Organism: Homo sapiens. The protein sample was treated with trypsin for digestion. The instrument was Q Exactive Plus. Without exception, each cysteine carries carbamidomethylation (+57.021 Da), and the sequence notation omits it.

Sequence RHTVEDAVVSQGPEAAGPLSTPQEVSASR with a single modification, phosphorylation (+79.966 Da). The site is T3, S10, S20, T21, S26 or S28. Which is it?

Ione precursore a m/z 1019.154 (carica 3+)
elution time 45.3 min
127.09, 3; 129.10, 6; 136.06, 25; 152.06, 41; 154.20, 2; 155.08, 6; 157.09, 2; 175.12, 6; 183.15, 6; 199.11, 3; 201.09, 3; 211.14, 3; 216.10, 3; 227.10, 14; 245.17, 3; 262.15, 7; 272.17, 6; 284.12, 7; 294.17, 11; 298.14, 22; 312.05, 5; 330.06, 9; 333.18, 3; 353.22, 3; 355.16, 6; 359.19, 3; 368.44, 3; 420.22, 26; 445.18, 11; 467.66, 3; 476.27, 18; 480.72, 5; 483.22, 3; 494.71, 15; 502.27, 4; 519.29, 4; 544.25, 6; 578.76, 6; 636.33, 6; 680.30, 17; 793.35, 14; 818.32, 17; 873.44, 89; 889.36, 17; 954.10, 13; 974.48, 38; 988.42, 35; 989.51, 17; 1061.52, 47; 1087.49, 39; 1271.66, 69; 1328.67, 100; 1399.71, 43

The site is T3, and the peptide is written RHT[Phospho]VEDAVVSQGPEAAGPLSTPQEVSASR. The fragment evidence, b(6) at 818.32, b(8) at 988.42 and b(9) at 1087.49, agrees with T3 but not with S10. Evidence: y(10) at 1061.52, y(12) at 1271.66 and y(13) at 1328.67. Fits T3. Does not fit S20. T3, not T21, is consistent with y(10) at 1061.52, y(12) at 1271.66 and y(13) at 1328.67.

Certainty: almost certain
Matched peaks: int. GP-28 = 127.09 | int. GP = 155.08 | y(1) = 175.12 | int. PL-28 = 183.15 | int. TP = 199.11 | int. EA = 201.09 | int. PL = 211.14 | int. SQ = 216.10 | int. PE = 227.10 | y(2) = 262.15 | int. GPE = 284.12 | b(2) = 294.17 | int. PEA = 298.14 | y(3) = 333.18 | int. PQE = 355.16 | y(4) = 420.22 | b(7)^2 = 445.18 | b(4)-98 = 476.27 | b(8)^2 = 494.71 | y(5) = 519.29 | b(9)^2 = 544.25 | b(10)-18^2 = 578.76 | y(12)^2 = 636.33 | b(12)^2 = 680.30 | b(14)^2 = 793.35 | b(6) = 818.32 | y(8) = 873.44 | b(7) = 889.36 | y(9) = 974.48 | b(8) = 988.42 | b(9)-98 = 989.51 | y(10) = 1061.52 | b(9) = 1087.49 | y(12) = 1271.66 | y(13) = 1328.67 | y(14) = 1399.71